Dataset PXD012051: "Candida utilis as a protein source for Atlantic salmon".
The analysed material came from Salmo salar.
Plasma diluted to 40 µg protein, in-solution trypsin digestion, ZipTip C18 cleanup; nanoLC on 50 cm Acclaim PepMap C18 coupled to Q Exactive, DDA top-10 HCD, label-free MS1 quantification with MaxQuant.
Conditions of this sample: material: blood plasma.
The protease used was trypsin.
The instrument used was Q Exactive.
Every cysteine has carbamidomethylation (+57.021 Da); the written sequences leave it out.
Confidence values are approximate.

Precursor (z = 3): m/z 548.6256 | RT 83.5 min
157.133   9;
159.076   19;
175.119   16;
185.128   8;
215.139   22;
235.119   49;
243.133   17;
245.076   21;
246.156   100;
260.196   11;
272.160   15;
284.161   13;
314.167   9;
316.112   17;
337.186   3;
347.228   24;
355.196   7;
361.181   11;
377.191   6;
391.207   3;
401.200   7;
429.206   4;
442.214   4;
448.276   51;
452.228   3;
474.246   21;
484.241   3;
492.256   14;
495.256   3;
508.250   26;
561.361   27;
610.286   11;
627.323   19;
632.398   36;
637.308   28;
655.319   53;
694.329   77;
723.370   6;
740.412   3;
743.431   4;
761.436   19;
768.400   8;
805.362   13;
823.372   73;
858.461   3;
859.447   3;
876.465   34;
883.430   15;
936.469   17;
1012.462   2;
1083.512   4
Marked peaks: 260.196 = y2, 347.228 = y3, 448.276 = y4, 561.361 = y5, 632.398 = y6, 761.436 = y7, 876.465 = y8, 627.323 = y11(2+), 235.119 = b2, 391.207 = b4, 492.256 = b5, 655.319 = b6, 768.400 = b7, 883.430 = b8, 442.214 = b8(2+), 1012.462 = b9, 1083.512 = b10, 743.431 = y7-H2O, 858.461 = y8-H2O, 859.447 = y8-NH3, 474.246 = b5-H2O, 637.308 = b6-H2O, 740.412 = a7, 157.133 = internal-AI-CO, 159.076 = internal-GT, 185.128 = internal-AI, 215.139 = internal-IT, 245.076 = internal-DE, 316.112 = internal-DEA
Ranked matches: {"PHVGTYLDEAITSIK": "secure"}
Error: -1.0 ppm | Share of listed intensity explained: 55% | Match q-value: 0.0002 | Observed mass: 1642.855 Da